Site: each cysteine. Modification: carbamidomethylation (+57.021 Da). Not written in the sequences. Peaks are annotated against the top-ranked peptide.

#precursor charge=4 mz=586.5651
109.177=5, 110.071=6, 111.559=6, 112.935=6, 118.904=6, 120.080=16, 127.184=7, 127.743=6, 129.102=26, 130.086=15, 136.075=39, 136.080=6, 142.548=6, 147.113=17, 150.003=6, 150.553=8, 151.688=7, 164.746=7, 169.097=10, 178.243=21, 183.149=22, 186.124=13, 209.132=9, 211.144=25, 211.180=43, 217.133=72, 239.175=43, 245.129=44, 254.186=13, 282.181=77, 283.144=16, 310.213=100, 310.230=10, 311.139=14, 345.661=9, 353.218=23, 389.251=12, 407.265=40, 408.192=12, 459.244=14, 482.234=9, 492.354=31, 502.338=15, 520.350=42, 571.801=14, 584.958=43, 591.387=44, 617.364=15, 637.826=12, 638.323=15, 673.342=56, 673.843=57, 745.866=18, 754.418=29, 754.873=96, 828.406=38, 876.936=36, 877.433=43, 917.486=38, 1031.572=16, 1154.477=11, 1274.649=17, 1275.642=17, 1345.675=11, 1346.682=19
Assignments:
147.113  y1 +K
389.251  y4 +GGK
502.338  y5 +L
617.364  y6 +D
754.418  y7 +H
917.486  y8 +Y
459.244  y8(2+)
1274.649  y11 +DEL
637.826  y11(2+)
1345.675  y12 +A
673.342  y12(2+)
754.873  y13(2+) +Y
828.406  y14(2+) +F
876.936  y15(2+) +P
584.958  y15(3+)
239.175  b2 +(+26)-LV
310.213  b3 +A
407.265  b4 +P
520.350  b5 +L
591.387  b6 +A
129.102  y1-H2O
130.086  y1-NH3
571.801  y10-NH3(2+)
745.866  y13-H2O(2+)
211.180  a2
492.354  a5
169.097  int AP
183.149  int PL-CO
186.124  int GK
211.144  int PL
217.133  int PF-CO
245.129  int PF
282.181  int APL
283.144  int FY-CO
311.139  int FY
353.218  int APLA
408.192  int PFY
110.071  imm. H
120.080  imm. F
136.075  imm. Y
638.323  y11(2+)+i
673.843  y12(2+)+i
877.433  y15(2+)+i
1275.642  y11+i
1346.682  y12+i
Call: (+26)-LVAPLAPFYADELYHDLGGKK [fairly high]
Mods: an acetaldehyde adduct on the N-terminus
Theoretical neutral mass: 2342.2311 Da
Backbone bonds with an ion: 15 of 20
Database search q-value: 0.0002
Measured neutral mass: 2342.231 Da
Residues whose order the peaks leave open: L1-V2, D11-L13, G18-K20

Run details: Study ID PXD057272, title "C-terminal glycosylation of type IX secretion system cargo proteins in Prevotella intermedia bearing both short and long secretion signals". The biological source of the sample is Prevotella intermedia ATCC 25611 = DSM 20706. The sample: strain: ATCC 25611; medium: brain-heart infusion and tryptic soy broth with hemin, vitamin K and cysteine; time: 24 h growth. The digesting enzyme was trypsin. Mass spectrometer used: Orbitrap Fusion Lumos.